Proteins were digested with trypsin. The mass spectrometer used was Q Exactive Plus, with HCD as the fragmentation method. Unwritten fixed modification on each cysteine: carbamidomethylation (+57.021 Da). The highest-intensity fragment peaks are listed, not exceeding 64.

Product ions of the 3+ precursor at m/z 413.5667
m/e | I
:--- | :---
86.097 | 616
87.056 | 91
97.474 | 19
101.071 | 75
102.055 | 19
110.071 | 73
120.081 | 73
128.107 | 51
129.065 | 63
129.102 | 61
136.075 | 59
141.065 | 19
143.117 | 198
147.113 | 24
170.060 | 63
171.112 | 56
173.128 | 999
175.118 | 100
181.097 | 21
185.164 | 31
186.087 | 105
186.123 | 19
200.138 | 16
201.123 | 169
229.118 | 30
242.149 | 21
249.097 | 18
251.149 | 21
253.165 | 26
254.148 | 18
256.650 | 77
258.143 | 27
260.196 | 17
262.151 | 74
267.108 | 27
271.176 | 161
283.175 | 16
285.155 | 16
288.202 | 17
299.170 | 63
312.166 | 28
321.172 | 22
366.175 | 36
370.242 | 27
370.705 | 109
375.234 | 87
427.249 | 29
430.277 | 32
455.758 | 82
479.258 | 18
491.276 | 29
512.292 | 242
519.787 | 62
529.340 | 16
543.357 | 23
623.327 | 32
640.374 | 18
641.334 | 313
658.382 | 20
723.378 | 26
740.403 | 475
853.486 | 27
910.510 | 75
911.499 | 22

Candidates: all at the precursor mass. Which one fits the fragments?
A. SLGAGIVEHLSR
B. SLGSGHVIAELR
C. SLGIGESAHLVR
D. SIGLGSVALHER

Selected: A, SLGAGIVEHLSR. Matching b and y ions: 17 for A, 6 for B, 5 for C and 5 for D.

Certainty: high
Peak identities: {"a(2)+": 173.13, "Imm-L/I": 86.10, "y(6)+": 740.40, "y(5)+": 641.33, "y(4)+": 512.29, "internal-LG-CO": 143.12, "b(2)+": 201.12, "y(6)++": 370.71, "internal-GAG": 186.09, "y(1)+": 175.12, "y(3)+": 375.23, "y(8)++": 455.76, "y(4)++": 256.65, "y(8)+": 910.51, "internal-GA-CO": 101.07, "y(2)+": 262.15, "Imm-H": 110.07, "internal-GA": 129.07, "internal-LGAG": 299.17, "y(10)++": 519.79, "internal-LG": 171.11, "internal-VEH": 366.18, "y(5)-H2O+": 623.33, "internal-VE": 229.12, "y(7)++": 427.25, "y(9)++": 491.28, "y(5)-H2O++": 312.17, "b(3)+": 258.14, "internal-EH": 267.11, "y(7)+": 853.49, "y(6)-NH3+": 723.38, "y(5)++": 321.17, "internal-HL": 251.15, "internal-LGA": 242.15, "Imm-E": 102.06, "internal-EH-H2O": 249.10, "internal-IVEH": 479.26}